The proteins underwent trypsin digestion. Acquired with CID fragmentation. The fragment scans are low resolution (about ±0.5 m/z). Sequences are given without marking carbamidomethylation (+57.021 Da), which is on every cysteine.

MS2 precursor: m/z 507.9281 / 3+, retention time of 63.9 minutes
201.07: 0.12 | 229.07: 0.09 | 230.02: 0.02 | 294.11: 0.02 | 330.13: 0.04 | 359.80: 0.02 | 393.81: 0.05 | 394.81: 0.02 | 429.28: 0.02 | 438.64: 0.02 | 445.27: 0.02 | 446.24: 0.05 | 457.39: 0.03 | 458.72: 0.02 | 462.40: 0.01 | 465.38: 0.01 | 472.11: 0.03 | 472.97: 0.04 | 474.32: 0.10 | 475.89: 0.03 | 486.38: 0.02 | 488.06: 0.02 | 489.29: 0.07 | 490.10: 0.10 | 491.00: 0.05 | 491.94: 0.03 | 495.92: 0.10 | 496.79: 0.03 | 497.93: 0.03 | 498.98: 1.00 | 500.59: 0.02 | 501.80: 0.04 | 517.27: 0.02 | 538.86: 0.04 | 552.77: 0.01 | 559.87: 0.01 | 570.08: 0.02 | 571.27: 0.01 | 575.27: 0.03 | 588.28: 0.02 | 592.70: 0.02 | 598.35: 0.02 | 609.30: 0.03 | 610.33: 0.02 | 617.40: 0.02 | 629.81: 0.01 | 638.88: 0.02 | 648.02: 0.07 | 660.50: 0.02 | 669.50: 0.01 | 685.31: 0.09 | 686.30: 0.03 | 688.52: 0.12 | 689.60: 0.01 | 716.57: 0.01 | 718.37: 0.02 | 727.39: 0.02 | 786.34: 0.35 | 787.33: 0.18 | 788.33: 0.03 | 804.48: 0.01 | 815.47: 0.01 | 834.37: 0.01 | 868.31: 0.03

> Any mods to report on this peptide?
None to report.

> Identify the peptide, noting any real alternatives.
NITGLVEWYGQNK 0.98

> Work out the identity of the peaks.
- 446.24: y4
- 609.30: y5
- 648.02: y11++
- 498.98: b5
- 727.39: b7
- 457.39: b8++
- 538.86: b9++
- 688.52: b12++

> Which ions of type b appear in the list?
b5, b7, b8, b9 and b12.

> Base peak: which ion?
The signal at m/z 498.98 corresponds to b5, namely the first 5 residues (NITGL), charge 1+.

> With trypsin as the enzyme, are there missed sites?
The peptide contains none.